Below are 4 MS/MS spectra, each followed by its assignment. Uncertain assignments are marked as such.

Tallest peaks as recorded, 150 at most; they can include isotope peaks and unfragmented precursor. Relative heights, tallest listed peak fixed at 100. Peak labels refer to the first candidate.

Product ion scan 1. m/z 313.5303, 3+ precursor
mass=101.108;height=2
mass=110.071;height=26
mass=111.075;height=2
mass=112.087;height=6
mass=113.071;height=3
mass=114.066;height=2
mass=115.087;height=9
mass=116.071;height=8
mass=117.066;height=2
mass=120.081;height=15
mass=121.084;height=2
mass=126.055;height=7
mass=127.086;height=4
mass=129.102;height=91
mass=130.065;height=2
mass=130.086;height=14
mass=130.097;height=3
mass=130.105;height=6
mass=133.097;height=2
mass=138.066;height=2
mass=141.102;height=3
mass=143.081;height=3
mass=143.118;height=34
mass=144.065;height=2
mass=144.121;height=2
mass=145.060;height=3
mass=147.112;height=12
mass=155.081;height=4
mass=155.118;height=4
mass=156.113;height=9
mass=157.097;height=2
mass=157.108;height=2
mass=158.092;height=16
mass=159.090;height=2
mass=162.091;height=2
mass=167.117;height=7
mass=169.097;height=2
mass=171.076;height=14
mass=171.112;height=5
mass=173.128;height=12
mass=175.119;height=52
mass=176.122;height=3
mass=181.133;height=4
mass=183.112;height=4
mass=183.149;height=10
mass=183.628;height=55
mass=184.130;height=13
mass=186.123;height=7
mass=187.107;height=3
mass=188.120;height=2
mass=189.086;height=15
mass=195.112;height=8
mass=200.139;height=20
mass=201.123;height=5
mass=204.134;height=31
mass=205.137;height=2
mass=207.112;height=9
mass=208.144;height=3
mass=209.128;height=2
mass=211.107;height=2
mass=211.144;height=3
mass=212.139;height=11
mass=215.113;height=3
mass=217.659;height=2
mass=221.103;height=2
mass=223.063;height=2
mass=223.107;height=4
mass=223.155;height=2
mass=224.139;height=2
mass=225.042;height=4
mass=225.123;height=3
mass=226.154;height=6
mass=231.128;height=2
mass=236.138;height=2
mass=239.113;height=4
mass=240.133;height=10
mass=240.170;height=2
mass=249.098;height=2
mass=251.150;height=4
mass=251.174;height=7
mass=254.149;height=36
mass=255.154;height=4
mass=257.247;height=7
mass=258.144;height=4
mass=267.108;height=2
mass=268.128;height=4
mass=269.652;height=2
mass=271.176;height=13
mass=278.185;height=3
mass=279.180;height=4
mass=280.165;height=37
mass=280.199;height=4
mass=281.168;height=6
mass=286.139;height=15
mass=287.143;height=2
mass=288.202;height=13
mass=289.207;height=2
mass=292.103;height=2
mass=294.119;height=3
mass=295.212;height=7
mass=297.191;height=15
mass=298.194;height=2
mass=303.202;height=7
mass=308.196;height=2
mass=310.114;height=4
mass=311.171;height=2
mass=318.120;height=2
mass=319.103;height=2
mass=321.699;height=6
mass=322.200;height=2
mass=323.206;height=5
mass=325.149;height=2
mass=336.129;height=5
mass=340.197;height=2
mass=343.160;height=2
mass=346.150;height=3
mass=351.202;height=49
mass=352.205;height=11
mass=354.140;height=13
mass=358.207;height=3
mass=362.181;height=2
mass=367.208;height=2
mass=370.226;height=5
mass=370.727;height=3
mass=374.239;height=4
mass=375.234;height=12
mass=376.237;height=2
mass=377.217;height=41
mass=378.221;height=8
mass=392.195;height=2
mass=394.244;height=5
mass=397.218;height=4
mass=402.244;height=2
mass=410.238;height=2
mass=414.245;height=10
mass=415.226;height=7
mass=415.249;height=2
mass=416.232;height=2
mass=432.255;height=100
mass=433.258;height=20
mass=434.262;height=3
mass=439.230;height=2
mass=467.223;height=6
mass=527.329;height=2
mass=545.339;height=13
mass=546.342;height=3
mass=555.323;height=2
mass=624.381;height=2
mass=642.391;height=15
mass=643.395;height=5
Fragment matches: 175.119 y1; 288.202 y2; 375.234 y3; 188.120 y3^2+; 432.255 y4; 545.339 y5; 642.391 y6; 321.699 y6^2+; 370.226 y7^2+; 200.139 b2; 297.191 b3; 394.244 b4; 157.108 y1-H2O; 158.092 y1-NH3; 271.176 y2-NH3; 358.207 y3-NH3; 414.245 y4-H2O; 415.226 y4-NH3; 527.329 y5-H2O; 624.381 y6-H2O; 183.112 b2-NH3; 279.180 b3-H2O; 280.165 b3-NH3; 377.217 b4-NH3; 240.133 internal LGS-H2O; 258.144 internal LGS; 308.196 internal PPL; 323.206 internal KPP; 101.108 Imm-K; 112.087 Imm-R-NH3; 176.122 y1 isotope; 281.168 b3-NH3 isotope; 289.207 y2 isotope; 298.194 b3 isotope; 322.200 y6^2+ isotope; 370.727 y7^2+ isotope; 376.237 y3 isotope; 378.221 b4-NH3 isotope; 415.249 y4-H2O isotope; 416.232 y4-NH3 isotope; 433.258 y4 isotope; 434.262 y4 2nd isotope; 546.342 y5 isotope; 643.395 y6 isotope
Best match: AKPPLGSLR 0.99
Chemical formula: C42H75N13O11

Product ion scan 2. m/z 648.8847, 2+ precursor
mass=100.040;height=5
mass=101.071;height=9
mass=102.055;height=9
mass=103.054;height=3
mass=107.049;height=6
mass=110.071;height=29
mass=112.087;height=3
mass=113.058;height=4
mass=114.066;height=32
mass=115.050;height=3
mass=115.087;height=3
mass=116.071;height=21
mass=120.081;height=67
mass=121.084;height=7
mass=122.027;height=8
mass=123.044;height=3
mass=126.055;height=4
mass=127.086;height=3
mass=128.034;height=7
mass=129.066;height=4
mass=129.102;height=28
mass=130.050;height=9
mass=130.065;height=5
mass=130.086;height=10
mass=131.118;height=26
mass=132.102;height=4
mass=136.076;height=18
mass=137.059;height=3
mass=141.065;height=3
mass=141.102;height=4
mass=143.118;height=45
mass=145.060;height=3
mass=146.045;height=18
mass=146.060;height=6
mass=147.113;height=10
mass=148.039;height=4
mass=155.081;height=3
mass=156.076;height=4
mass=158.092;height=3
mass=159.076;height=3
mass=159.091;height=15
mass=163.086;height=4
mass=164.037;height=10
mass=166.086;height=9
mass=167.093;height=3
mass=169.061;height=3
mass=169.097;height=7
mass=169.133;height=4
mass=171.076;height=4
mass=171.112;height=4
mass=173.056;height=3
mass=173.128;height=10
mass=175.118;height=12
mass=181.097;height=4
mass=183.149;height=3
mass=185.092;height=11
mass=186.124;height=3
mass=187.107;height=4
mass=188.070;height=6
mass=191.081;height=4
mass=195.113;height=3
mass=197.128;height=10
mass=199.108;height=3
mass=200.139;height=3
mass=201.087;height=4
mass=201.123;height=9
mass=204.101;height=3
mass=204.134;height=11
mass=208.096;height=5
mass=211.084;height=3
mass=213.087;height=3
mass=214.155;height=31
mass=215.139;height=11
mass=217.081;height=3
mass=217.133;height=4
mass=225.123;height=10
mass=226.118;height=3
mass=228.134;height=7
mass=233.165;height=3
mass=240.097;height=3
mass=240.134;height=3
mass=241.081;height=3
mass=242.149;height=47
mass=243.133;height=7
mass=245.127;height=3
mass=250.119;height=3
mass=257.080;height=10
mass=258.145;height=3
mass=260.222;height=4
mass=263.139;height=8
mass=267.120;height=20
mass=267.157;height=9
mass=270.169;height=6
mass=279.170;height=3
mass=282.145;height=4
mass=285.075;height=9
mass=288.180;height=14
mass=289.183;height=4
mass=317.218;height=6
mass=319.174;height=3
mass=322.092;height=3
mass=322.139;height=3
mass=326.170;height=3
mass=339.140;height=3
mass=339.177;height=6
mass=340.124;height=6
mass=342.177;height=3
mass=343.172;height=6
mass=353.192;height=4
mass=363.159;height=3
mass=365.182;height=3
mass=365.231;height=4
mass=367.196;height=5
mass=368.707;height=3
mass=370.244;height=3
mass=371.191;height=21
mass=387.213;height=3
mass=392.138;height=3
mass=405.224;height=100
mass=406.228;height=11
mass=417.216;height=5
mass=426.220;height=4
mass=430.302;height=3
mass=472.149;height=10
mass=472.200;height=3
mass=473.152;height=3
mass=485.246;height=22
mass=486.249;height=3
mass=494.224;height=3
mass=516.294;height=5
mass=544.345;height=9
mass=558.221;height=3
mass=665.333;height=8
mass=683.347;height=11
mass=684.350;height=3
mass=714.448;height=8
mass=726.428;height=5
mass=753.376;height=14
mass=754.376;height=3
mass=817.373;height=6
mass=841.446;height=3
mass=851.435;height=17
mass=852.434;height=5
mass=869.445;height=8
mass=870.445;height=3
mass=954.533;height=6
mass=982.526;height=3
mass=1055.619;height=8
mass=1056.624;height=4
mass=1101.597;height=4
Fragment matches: 147.113 y1; 204.134 y2; 317.218 y3; 430.302 y4; 544.345 y6; 714.448 y8; 1055.619 y13; 242.149 b2; 129.102 y1-H2O; 130.086 y1-NH3; 186.124 y2-H2O; 187.107 y2-NH3; 225.123 b2-NH3; 282.145 b3-NH3; 214.155 a2; 101.071 Imm-Q; 1056.624 y13 isotope
Best match: LQGGGGLGLGGLLGK 0.85; alternatively something unlisted 0.15
Chemical formula: C57H101N17O17

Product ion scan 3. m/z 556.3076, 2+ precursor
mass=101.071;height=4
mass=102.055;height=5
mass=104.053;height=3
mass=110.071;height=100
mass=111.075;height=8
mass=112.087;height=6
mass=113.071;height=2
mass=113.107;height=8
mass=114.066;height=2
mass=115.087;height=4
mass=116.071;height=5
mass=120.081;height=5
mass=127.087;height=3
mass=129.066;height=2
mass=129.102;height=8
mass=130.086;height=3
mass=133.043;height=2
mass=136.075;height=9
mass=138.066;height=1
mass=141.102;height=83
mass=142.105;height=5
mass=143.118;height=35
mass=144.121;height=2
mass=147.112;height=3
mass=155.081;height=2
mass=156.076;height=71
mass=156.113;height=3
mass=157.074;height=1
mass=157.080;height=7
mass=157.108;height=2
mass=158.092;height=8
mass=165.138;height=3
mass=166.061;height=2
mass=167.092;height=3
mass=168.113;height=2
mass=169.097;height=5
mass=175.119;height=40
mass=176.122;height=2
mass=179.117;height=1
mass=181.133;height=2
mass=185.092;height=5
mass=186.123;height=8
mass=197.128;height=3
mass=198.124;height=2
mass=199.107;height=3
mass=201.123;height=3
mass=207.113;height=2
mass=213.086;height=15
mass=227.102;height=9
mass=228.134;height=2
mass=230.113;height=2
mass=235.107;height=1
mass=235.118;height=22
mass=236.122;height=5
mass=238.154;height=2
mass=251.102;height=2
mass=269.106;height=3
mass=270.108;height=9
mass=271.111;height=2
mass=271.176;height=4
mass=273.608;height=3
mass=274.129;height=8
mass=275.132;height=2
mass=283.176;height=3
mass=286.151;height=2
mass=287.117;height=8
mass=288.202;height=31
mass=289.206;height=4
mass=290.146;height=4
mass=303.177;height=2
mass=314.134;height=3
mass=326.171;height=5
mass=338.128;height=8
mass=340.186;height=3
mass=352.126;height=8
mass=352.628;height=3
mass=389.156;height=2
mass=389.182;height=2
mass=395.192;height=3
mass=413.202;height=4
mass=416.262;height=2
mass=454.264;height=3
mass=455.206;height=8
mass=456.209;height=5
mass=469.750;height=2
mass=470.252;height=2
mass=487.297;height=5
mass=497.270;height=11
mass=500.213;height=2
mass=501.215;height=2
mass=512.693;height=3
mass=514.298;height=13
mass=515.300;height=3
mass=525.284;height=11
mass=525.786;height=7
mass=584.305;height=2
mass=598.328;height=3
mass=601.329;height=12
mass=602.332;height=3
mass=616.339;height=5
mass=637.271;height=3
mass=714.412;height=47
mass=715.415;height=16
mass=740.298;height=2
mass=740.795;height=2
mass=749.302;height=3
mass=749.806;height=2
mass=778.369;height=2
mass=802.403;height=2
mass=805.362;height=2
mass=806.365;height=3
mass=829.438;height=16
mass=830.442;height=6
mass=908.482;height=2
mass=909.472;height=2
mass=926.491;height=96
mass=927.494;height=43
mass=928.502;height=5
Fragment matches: 175.119 y1; 288.202 y2; 514.298 y4; 601.329 y5; 714.412 y6; 829.438 y7; 926.491 y8; 186.123 b1; 283.176 b2; 157.108 y1-H2O; 158.092 y1-NH3; 271.176 y2-NH3; 497.270 y4-NH3; 584.305 y5-NH3; 908.482 y8-H2O; 909.472 y8-NH3; 314.134 internal SPE; 326.171 internal PDL; 340.186 internal PEL; 413.202 internal PDLS; 102.055 Imm-E; 112.087 Imm-R-NH3; 176.122 y1 isotope; 289.206 y2 isotope; 515.300 y4 isotope; 602.332 y5 isotope; 715.415 y6 isotope; 830.442 y7 isotope; 927.494 y8 isotope; 928.502 y8 2nd isotope
Best match: (cam)-KPDLSPELR 0.70; alternatively K(cam)PDLSPELR 0.15
Positional isomers that this scan does not fully resolve.
Organism: Rattus norvegicus

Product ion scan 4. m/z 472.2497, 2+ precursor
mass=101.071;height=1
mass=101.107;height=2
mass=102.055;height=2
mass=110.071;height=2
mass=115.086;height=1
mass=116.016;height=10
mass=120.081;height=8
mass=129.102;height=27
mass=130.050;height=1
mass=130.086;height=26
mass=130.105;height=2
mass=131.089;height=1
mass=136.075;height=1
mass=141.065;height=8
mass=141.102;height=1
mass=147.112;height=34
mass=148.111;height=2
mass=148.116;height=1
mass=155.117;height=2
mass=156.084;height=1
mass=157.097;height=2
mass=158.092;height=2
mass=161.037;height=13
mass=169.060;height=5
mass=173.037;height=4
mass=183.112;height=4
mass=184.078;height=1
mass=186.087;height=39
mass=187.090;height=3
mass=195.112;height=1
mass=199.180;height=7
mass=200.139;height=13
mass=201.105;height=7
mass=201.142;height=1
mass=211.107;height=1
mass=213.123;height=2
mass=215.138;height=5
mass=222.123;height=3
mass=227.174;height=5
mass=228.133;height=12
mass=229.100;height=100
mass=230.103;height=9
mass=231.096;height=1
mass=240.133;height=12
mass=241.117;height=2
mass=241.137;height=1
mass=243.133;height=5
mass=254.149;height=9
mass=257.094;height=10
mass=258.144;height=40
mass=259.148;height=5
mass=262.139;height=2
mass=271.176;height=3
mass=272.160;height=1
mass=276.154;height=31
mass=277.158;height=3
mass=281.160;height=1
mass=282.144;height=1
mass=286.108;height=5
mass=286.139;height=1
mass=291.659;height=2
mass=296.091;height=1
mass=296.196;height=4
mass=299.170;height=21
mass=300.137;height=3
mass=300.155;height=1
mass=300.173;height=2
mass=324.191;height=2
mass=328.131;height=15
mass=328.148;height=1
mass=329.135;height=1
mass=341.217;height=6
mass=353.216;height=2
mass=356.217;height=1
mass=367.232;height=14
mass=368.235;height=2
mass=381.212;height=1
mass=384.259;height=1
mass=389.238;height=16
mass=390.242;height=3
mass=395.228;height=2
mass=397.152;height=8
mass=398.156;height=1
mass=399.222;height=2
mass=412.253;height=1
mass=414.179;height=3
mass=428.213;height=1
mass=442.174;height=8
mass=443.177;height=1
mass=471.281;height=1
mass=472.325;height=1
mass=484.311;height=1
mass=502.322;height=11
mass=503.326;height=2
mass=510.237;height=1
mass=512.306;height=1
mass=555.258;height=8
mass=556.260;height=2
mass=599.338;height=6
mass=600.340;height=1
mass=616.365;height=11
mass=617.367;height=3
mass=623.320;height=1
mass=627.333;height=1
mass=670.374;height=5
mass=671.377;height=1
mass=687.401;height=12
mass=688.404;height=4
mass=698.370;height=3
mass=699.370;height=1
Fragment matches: 147.112 y1; 276.154 y2; 389.238 y3; 502.322 y4; 616.365 y5; 687.401 y6; 257.094 b2; 328.131 b3; 442.174 b4; 555.258 b5; 129.102 y1-H2O; 130.086 y1-NH3; 258.144 y2-H2O; 484.311 y4-H2O; 599.338 y5-NH3; 670.374 y6-NH3; 116.016 a1; 229.100 a2; 300.137 a3; 414.179 a4; 158.092 internal AN-CO; 186.087 internal AN; 199.180 internal LI-CO; 200.139 internal NL-CO; 215.138 internal IE-CO; 227.174 internal LI; 228.133 internal NL; 243.133 internal IE; 299.170 internal LAN; 341.217 internal NLI; 356.217 internal LIE; 412.253 internal LANL; 101.107 Imm-K; 102.055 Imm-E; 130.105 y1-H2O isotope; 131.089 y1-NH3 isotope; 148.116 y1 isotope; 187.090 internal AN isotope; 201.142 internal NL-CO isotope; 230.103 a2 isotope; 259.148 y2-H2O isotope; 277.158 y2 isotope; 300.173 internal LAN isotope; 329.135 b3 isotope; 390.242 y3 isotope; 443.177 b4 isotope; 503.326 y4 isotope; 556.260 b5 isotope; 600.340 y5-NH3 isotope; 617.367 y5 isotope; 671.377 y6-NH3 isotope; 688.404 y6 isotope
Best match: C(pyrocam)LANLIEK 0.75; alternatively something unlisted 0.25

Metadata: The sample comes from Rattus norvegicus. Peptides were generated by digestion with trypsin.